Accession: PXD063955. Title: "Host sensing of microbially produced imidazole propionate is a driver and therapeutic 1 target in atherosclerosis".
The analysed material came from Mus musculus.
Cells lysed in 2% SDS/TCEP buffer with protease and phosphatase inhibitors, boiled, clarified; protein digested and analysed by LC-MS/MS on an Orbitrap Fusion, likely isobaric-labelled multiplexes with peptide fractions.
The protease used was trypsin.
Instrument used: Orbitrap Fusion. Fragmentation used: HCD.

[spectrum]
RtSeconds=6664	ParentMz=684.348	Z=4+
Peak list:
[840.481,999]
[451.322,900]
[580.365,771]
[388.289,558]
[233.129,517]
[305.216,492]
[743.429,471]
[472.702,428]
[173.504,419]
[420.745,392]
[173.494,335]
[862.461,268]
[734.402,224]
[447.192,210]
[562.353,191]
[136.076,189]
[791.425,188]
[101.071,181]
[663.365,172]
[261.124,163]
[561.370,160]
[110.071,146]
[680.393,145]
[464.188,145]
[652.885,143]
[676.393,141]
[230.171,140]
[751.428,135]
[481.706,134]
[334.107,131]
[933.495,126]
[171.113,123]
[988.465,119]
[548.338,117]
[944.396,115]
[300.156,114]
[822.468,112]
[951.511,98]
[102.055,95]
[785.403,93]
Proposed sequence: LGEM(+15.99)WNNTAADDK(+304.21)QPYEK(+304.21), probability 90%
Molecular formula: C107[13C]14H186N26[15N]4O39S; Calculated monoisotopic mass: 2733.3565 Da; Matched intensity: 69%; Species: Mus musculus
Assignments:
m/z 840.481: y4
m/z 451.322: y1
m/z 580.365: y2
m/z 233.129: int PY-CO
m/z 305.216: intact tag
m/z 743.429: y3
m/z 420.745: y4++
m/z 734.402: int ADDK(+304.21)
m/z 447.192: b4
m/z 562.353: y2-H2O
m/z 136.076: Imm-Y
m/z 791.425: int DDK(+304.21)Q
m/z 101.071: Imm-Q
m/z 663.365: y12+++
m/z 261.124: int PY
m/z 561.370: int K(+304.21)Q
m/z 676.393: int DK(+304.21)Q
m/z 334.107: int GEM(+15.99)
m/z 171.113: b2
m/z 548.338: int DK(+304.21)
m/z 944.396: b8-H2O
m/z 300.156: b3
m/z 822.468: y4-H2O
m/z 951.511: y5-NH3
m/z 102.055: Imm-E